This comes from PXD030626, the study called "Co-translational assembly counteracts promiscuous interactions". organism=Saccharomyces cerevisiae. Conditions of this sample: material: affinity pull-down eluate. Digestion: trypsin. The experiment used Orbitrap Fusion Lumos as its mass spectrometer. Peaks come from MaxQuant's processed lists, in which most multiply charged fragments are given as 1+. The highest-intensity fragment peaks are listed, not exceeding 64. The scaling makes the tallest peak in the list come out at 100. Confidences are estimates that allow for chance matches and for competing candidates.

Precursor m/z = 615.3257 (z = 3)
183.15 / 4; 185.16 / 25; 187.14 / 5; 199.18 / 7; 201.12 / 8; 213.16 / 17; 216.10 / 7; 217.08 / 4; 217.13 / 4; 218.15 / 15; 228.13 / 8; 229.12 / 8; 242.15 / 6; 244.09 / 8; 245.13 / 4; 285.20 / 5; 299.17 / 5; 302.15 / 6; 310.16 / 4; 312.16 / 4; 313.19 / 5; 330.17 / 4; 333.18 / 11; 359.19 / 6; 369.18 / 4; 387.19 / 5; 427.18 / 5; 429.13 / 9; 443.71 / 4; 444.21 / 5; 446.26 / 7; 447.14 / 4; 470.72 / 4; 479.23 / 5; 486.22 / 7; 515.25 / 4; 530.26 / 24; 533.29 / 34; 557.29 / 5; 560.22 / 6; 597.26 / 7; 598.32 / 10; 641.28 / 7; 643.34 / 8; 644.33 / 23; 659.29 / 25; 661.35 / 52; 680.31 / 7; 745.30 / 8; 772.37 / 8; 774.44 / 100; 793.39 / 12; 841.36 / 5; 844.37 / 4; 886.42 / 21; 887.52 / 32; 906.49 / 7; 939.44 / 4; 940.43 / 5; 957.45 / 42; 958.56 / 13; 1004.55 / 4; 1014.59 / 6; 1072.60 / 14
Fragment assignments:
218.15  y2 +AK
333.18  y3 +D
446.26  y4 +L
533.29  y5 +S
661.35  y6 +Q
774.44  y7 +L
887.52  y8 +L
958.56  y9 +A
1072.60  y10 +N
213.16  b2 +IV
659.29  b6
772.37  b7 +L
886.42  b8 +N
957.45  b9 +A
201.12  y2-NH3
643.34  y6-H2O
644.33  y6-NH3
641.28  b6-H2O
939.44  b9-H2O
940.43  b9-NH3
185.16  a2
216.10  internal QS
217.08  internal SE
228.13  internal LN
229.12  internal LD
242.15  internal LQ
299.17  internal LNA
312.16  internal SEL-H2O
330.17  internal SEL
387.19  internal SLDA
444.21  internal SELN
447.14  internal DDSE
Rank 1: IVDDSELNALLQSLDAK
Probability correct: 99%
Alternative assignments: none in contention
Modified residues: none; Formula: C79H134N20O30; Calculated monoisotopic mass: 1842.9575 Da; Precursor error: -1.2 ppm; Backbone bonds with an ion: 11 of 16; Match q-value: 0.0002